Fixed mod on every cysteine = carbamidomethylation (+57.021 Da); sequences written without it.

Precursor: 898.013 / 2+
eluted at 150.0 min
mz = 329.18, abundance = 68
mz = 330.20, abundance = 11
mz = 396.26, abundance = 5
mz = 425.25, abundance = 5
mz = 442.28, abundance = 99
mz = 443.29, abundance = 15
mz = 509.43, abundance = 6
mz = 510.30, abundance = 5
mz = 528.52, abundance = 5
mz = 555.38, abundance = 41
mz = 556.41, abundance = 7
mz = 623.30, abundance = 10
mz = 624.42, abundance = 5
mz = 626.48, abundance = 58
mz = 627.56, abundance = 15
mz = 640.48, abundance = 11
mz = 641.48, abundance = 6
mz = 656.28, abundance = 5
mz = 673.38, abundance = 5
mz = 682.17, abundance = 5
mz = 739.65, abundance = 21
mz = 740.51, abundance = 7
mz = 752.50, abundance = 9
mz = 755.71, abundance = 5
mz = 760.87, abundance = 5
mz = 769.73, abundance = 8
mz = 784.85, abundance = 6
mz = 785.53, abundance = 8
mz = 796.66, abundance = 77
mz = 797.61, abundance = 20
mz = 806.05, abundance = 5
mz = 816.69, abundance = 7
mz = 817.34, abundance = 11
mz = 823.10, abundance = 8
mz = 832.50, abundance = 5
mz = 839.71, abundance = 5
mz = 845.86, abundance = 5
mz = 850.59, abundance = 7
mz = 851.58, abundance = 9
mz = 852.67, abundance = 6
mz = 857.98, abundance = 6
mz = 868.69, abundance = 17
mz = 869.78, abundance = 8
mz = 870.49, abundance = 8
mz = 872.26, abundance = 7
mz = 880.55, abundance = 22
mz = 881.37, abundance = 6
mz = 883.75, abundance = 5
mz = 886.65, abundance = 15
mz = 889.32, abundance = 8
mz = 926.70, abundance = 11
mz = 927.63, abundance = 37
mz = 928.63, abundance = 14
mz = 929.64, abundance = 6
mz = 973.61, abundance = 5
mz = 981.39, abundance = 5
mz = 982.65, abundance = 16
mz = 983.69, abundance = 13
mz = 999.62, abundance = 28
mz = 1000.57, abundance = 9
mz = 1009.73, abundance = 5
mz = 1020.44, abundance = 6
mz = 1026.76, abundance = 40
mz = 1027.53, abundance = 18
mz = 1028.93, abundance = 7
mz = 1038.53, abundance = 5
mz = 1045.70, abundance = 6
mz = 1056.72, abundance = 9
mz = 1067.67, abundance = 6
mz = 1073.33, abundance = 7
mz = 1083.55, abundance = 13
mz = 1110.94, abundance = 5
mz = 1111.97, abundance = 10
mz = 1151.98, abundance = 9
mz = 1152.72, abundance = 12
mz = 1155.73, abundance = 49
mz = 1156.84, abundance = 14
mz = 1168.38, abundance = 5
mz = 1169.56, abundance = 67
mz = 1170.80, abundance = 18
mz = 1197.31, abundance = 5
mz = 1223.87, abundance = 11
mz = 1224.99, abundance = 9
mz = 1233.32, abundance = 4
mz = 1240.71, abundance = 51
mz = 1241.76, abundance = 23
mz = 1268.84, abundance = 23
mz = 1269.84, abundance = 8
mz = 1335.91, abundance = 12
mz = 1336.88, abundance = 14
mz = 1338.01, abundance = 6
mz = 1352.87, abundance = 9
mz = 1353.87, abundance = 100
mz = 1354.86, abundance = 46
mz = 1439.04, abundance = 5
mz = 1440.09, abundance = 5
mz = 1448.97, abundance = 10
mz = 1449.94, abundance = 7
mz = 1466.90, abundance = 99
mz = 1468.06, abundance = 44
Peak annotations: y3 or a3 = 329.18; b4-H2O = 396.26; y4-NH3 = 425.25; y4 = 442.28; y4 13C = 443.29; b5-H2O = 509.43; y5 = 555.38; y5 13C = 556.41; b6-NH3 = 623.30; b6-NH3 13C = 624.42; y6 = 626.48; y6 13C = 627.56; b6 = 640.48; y7 = 739.65; y7 13C = 740.51; b7-NH3 = 752.50; b7 = 769.73; y8 = 796.66; y8 13C = 797.61; b8-H2O = 850.59; b8-NH3 = 851.58; b8-NH3 13C = 852.67; b8 = 868.69; b8 13C = 869.78; precursor-H2O(2+) = 889.32; y9 = 927.63; y9 13C = 928.63; b9-NH3 = 982.65; b9 = 999.62; b9 13C = 1000.57; y10-NH3 = 1009.73; y10 = 1026.76; b10-H2O = 1038.53; b10 = 1056.72; b11-NH3 = 1152.72; y11 = 1155.73; y11 13C = 1156.84; b11 = 1169.56; b12 = 1240.71; b12 13C = 1241.76; y12 = 1268.84; y12 13C = 1269.84; b13-H2O = 1335.91; b13-NH3 = 1336.88; b13-NH3 13C = 1338.01; b13 = 1353.87; b13 13C = 1354.86; b14-H2O = 1448.97; b14 = 1466.90; b14 13C = 1468.06
Best match: ENIGLIEVMGLAILPGR - 99%
Mods: none; Elemental formula: C80H139N21O23S; Calculated mass: 1794.0073 Da; Bonds covered: 10 of 16

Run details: The sample derives from Bacillus subtilis subsp. subtilis str. 168. Conditions of this sample: strain: 168 trp+; material: cells; extract: trypsin digest; method: LTQ Orbitrap Elite, CID. Proteins were cut into peptides with trypsin. The spectra were recorded with CID fragmentation. Fragment masses are of low resolution, good to about 0.5 m/z.